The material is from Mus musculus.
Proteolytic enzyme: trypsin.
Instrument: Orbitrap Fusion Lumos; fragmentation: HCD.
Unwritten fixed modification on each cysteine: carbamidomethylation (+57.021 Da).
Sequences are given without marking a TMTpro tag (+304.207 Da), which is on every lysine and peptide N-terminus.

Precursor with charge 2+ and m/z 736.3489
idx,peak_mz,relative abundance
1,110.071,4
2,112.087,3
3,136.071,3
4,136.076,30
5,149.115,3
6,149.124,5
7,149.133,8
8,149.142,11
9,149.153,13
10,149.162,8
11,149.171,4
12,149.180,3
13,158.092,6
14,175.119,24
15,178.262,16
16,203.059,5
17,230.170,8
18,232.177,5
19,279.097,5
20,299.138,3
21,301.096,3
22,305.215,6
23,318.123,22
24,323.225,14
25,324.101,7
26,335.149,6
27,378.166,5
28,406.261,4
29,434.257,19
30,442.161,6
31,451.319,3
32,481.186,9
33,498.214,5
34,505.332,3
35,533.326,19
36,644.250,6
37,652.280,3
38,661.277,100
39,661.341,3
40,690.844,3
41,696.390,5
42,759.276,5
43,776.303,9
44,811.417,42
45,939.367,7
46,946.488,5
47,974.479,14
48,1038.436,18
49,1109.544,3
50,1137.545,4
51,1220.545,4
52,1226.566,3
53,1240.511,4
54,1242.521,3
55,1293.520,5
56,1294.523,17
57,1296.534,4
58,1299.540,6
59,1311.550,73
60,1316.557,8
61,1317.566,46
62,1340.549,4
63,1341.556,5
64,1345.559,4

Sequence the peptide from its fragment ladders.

The precursor has m/z 736.3489 and charge 2+, which gives a neutral mass of 1470.683 Da.

y ions: C-terminus first, starting mass water plus a proton (19.018):
y1 175.119: +156.101 = R
y2 335.149: +160.030 = C(+57.02)
y3 498.214: +163.065 = Y
y4 661.277: +163.063 = Y
y5 776.303: +115.026 = D
y6 939.367: +163.064 = Y
y7 1038.436: +99.069 = V
End of the y ladder to MH+: 433.25 = E with the terminal +304.21

b-ion series, N-terminus onward, starting at 1.007 (a proton):
b1 434.257: +433.250 = E with the terminal +304.21
b2 533.326: +99.069 = V
b3 696.390: +163.064 = Y
b4 811.417: +115.027 = D
b5 974.479: +163.062 = Y
b6 1137.545: +163.066 = Y
Delta mass, final b ion to full peptide (MH+ minus water): 316.13 = a gap that may be C(+57.02) + R (this step gives no order)

EVYDYYCR, calculated mass 1470.677 Da, is the peptide that was matched.

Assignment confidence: high
Annotation: 175.119: y1 +R, 335.149: y2 +C, 498.214: y3 +Y, 661.277: y4 +Y, 776.303: y5 +D, 939.367: y6 +Y, 1038.436: y7 +V, 434.257: b1 +E, 533.326: b2 +V, 696.390: b3 +Y, 811.417: b4 +D, 974.479: b5 +Y, 1137.545: b6 +Y, 158.092: y1-NH3, 318.123: y2-NH3, 481.186: y3-NH3, 644.250: y4-NH3, 759.276: y5-NH3, 406.261: a1, 505.332: a2, 946.488: a5, 1109.544: a6, 279.097: internal-YD, 324.101: internal-YC, 378.166: internal-VYD, 442.161: internal-YDY, 112.087: immonium R-NH3, 136.076: immonium Y, 305.215: intact tag